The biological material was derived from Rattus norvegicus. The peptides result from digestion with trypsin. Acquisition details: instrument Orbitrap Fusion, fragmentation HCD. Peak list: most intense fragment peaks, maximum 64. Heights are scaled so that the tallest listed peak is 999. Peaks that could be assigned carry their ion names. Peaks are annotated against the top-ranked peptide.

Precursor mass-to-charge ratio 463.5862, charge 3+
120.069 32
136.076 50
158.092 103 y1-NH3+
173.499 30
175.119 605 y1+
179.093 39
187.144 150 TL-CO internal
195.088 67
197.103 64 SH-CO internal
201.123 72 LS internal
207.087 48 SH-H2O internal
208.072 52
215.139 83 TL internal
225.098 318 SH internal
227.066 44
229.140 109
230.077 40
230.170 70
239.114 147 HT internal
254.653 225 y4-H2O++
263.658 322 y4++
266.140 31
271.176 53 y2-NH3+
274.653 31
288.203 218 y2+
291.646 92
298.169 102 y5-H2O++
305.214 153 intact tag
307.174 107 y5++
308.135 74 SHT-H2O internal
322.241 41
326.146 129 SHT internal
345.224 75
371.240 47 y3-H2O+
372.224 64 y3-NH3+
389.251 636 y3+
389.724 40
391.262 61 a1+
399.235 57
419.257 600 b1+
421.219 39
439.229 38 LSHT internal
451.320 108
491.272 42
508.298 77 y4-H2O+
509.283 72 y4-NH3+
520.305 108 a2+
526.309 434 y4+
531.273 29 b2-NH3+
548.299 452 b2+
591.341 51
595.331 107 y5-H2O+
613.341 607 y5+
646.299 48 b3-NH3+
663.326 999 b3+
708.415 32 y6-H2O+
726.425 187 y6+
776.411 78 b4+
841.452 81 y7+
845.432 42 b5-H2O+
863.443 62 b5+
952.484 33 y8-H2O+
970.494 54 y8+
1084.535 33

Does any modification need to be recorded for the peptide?
Yes, namely a TMTpro tag on the N-terminus.

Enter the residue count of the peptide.
Residues: 9.

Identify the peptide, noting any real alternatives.
[TMTpro]-NEDLSHTLR
Probability: 0.99
Other candidates: n/a

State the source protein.
Janus kinase and microtubule interacting protein 3 (Jakmip3, D3ZXX4), residues 348 to 356 (other genes whose proteins hold it: 1).

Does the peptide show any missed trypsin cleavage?
It has none.